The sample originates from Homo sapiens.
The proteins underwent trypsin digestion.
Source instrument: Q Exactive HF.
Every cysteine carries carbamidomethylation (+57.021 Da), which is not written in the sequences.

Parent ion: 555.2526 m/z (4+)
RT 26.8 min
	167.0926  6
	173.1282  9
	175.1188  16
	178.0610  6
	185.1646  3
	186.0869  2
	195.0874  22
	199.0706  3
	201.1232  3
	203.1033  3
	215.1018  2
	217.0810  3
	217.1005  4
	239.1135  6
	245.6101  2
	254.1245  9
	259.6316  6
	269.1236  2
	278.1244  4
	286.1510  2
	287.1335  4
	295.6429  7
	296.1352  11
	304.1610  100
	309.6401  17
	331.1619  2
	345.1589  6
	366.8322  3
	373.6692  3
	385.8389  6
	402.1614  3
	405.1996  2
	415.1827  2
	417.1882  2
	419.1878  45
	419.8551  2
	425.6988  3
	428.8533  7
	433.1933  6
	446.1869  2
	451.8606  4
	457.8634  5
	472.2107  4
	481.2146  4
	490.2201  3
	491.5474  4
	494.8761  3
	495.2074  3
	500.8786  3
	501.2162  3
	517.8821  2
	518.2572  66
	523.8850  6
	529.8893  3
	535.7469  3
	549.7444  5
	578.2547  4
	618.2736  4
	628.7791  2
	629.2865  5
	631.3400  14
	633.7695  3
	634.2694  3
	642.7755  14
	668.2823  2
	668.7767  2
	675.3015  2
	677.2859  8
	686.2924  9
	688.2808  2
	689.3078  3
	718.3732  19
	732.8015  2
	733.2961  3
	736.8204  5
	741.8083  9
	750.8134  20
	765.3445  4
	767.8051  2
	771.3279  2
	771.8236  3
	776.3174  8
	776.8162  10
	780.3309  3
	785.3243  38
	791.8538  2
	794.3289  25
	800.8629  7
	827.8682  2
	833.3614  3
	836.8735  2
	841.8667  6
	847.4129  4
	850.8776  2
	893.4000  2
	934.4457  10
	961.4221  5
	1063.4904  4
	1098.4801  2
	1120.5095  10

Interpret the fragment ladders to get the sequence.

For the precursor at m/z 555.2526 in charge state 4+, the neutral mass is 2216.981 Da.

For the y series, read from the C-terminus and start from water plus a proton (19.018):
y1 175.1188: +156.1010 = R
y2 304.1610: +129.0422 = E
y3 419.1878: +115.0268 = D
y4 518.2572: +99.0694 = V
y5 631.3400: +113.0828 = L/I
y6 718.3732: +87.0332 = S
y7 847.4129: +129.0397 = E
y8 934.4457: +87.0328 = S
y9 1063.4904: +129.0447 = E
y10 1120.5095: +57.0191 = G
The last y ion falls 1097.48 short of MH+, which corresponds to an open gap

Here is the b series, read from the N-terminus and starting from a proton (1.007):
b2 195.0874: +194.0801 = possibly G + H
b3 296.1352: +101.0478 = T
b4 433.1933: +137.0581 = H
b5 490.2201: +57.0268 = G
b6 618.2736: +128.0535 = Q
b7 689.3078: +71.0342 = A
b9 833.3614: +144.0536 = possibly G + S
b10 961.4221: +128.0607 = Q
b11 1098.4801: +137.0580 = H

Partial sequence: {194.0801}THGQA{144.0536}QHGESESLVDER. L stands for leucine or isoleucine, which have the same mass.

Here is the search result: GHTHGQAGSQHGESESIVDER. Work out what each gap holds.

- GH: calculated 194.080, observed 194.0801
- GS: calculated 144.053, observed 144.0536
Its calculated mass is 2216.979 Da, and the precursor gives 2216.981.

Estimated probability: 99%
Ion assignments:
ion	m/z
y2	304.1610
y4	518.2572
y3	419.1878
b16-18^2	785.3243
b16^2	794.3289
b2	195.0874
b15^2	750.8134
y6	718.3732
b6^2	309.6401
y1	175.1188
b13^2	642.7755
y5	631.3400
b3	296.1352
y8	934.4457
y10	1120.5095
b15-18^2	741.8083
b14^2	686.2924
int. SI-28	173.1282
b14-18^2	677.2859
y15^2	800.8629
b13^3	428.8533
a2	167.0926
b7^2	345.1589
b4	433.1933
b17-18^2	841.8667
y4^2	259.6316
b12^3	385.8389
int. HT	239.1135
y11^2	629.2865
b10	961.4221
b14^3	457.8634
b11^2	549.7444
b10^2	481.2146
y14^2	765.3445
y7	847.4129
b6	618.2736
b12^2	578.2547
b4^2	217.1005
y2-17	287.1335
y9	1063.4904
b3-18	278.1244
b5	490.2201
b15^3 iso1	501.2162
b16^3	529.8893
b9	833.3614
int. ES	217.0810
b11^3	366.8322
b15^3	500.8786
int. SI	201.1232
b8^2	373.6692
b13-18^2 iso1	634.2694
b7	689.3078
y3-17	402.1614
int. ES-18	199.0706
b13-18^2	633.7695
b17^2	850.8776
y15-18^2	791.8538
int. GQ	186.0869
int. VD	215.1018
b4-18	415.1827
y2-18	286.1510
b9^2	417.1882
y19^3	675.3015
y17^2	893.4000
a4	405.1996
b11	1098.4801
b5^2	245.6101